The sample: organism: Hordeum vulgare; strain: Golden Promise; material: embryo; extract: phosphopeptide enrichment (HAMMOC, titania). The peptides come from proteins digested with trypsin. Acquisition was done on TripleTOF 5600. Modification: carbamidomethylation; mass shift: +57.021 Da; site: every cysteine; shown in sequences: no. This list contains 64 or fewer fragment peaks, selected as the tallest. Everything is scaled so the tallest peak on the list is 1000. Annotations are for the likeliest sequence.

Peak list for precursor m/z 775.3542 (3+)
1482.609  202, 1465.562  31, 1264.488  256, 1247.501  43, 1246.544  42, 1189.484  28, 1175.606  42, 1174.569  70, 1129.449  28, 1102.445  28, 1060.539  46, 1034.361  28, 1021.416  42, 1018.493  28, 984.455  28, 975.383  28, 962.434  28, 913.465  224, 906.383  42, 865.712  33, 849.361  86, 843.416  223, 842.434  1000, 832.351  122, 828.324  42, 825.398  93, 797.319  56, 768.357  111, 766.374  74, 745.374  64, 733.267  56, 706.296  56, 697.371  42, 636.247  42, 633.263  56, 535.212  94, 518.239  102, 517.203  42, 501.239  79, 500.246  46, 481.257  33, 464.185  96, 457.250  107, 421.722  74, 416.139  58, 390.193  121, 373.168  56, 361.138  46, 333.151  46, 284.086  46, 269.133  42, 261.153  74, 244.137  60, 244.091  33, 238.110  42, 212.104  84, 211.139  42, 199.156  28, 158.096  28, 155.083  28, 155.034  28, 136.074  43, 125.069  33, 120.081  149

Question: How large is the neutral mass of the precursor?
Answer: 2323.041 Da, calculated as (m/z − 1.00728) × 3.

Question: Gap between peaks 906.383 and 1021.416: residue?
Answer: The two peaks differ by 115.033; this matches aspartate (D), residue mass 115.027.

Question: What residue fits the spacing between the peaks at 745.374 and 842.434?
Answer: With a residue mass of 97.053, proline (P) matches the gap of 97.060.

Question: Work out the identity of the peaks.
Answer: 120.081 immonium F; 136.074 immonium Y; 244.091 internal QD; 261.153 y2; 333.151 internal GGFA; 373.168 y3-NH3; 390.193 y3; 421.722 y7++; 464.185 b4; 500.246 y4-H2O; 501.239 y4-NH3; 517.203 b5-H2O; 535.212 b5; 636.247 b6; 733.267 b7-NH3; 745.374 y6; 825.398 y7-NH3; 832.351 b8-NH3; 842.434 y7; 849.361 b8; 906.383 b9; 913.465 y8; 1021.416 b10; 1060.539 y9; 1174.569 y11; 1189.484 b12-H2O; 1247.501 b13-NH3; 1264.488 b13; 1465.562 b15-NH3; 1482.609 b15

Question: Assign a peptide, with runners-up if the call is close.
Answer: YGQDATNVGDEGGFAPNIQENK [near certain, 99%]

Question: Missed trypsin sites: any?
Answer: Missed sites: 0.

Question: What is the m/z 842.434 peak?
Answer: The peak at m/z 842.434 belongs to y7, i.e. the last 7 residues (PNIQENK), charge 1+.